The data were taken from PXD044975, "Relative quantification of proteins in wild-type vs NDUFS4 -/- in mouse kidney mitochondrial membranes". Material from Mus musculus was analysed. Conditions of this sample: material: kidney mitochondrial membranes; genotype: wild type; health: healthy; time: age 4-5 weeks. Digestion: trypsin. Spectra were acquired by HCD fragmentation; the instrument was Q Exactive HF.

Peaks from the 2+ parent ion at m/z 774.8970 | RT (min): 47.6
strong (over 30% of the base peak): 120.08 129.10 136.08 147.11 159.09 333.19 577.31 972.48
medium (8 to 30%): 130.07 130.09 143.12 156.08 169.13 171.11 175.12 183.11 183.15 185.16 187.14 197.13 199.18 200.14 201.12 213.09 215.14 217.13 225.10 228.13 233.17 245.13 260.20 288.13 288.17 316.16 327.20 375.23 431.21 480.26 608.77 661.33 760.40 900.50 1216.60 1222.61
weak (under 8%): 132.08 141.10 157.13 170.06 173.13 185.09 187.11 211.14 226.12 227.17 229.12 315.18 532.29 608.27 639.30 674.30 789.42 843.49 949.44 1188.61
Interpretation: LFRDEVPDPFWK, probability 99%
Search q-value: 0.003
Source protein: D-amino-acid oxidase (Dao, P18894)
Position in protein: 96-107
Taxon: Mus musculus
Precursor neutral mass: 1547.779 Da
Order not shown by the fragments: L1-D4, P7-D8
Fragment matches:
- y1, 147.11
- y2, 333.19
- y3, 480.26
- y4, 577.31
- b4, 532.29
- b5, 661.33
- b6, 760.40
- b8, 972.48
- b10, 1216.60
- y1-H2O, 129.10
- y1-NH3, 130.09
- y2-H2O, 315.18
- y2-NH3, 316.16
- a2, 233.17
- a10, 1188.61
- internal-VP-CO, 169.13
- internal-PD-CO, 185.09
- internal-VP, 197.13
- internal-EV-CO, 201.12
- internal-PD, 213.09
- internal-PF-CO, 217.13
- internal-EV, 229.12
- internal-PF, 245.13
- internal-PFW, 431.21
- F immonium, 120.08
- W immonium, 159.09